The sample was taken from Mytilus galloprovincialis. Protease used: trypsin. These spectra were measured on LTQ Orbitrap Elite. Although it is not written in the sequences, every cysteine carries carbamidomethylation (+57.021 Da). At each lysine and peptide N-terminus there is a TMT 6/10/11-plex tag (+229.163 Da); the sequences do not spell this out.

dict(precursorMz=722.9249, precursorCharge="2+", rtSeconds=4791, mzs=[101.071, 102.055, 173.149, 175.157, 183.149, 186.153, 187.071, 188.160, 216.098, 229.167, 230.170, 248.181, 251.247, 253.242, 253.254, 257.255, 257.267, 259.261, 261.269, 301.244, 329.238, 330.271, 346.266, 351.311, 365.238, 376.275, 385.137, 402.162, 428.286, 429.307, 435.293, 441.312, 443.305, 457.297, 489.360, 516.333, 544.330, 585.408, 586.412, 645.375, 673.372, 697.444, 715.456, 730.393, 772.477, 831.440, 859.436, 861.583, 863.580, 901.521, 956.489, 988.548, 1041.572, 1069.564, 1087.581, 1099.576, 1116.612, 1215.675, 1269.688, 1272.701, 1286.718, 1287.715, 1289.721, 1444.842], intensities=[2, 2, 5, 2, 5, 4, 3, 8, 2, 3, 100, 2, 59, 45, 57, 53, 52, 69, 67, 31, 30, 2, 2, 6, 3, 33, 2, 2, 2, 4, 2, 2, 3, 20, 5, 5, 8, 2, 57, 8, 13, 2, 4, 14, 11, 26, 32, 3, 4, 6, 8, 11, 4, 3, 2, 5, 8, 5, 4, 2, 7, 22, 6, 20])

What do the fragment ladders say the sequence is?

The precursor is at m/z 722.9249, its charge is 2+, and its neutral mass is 1443.835 Da.

y series, read from the C-terminus, beginning at water plus a proton (19.018):
y1 376.275: +357.257 = K(+229.16)
y2 489.360: +113.085 = L/I
y3 586.412: +97.052 = P
y4 715.456: +129.044 = E
y5 772.477: +57.021 = G
y6 901.521: +129.044 = E
y7 988.548: +87.027 = S
y8 1116.612: +128.064 = Q
MH+ minus the last y ion: 328.23 = V with the terminal +229.16

Here is the b series, read from the N-terminus and starting from a proton (1.007):
b1 329.238: +328.231 = V with the terminal +229.16
b2 457.297: +128.059 = Q
b3 544.330: +87.033 = S
b4 673.372: +129.042 = E
b5 730.393: +57.021 = G
b6 859.436: +129.043 = E
b7 956.489: +97.053 = P
b8 1069.564: +113.075 = L/I
Beyond the last b ion, up to the whole peptide (MH+, less water): 357.27 = K(+229.16)

The peptide in the match is VQSEGEPIK, at 1443.834 Da by calculation. Telling L from I takes more than these masses.

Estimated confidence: confident
Annotation: 101.07 [immonium Q], 102.06 [immonium E], 230.17 [cleaved tag], 301.24 [a1], 329.24 [b1], 376.28 [y1], 402.16 [internal-QSEG], 429.31 [a2], 457.30 [b2], 489.36 [y2], 516.33 [a3], 544.33 [b3], 586.41 [y3], 645.38 [a4], 673.37 [b4], 697.44 [y4-H2O], 715.46 [y4], 730.39 [b5], 772.48 [y5], 831.44 [a6], 859.44 [b6], 901.52 [y6], 956.49 [b7], 988.55 [y7], 1041.57 [a8], 1069.56 [b8], 1099.58 [y8-NH3], 1116.61 [y8], 1444.84 [parent]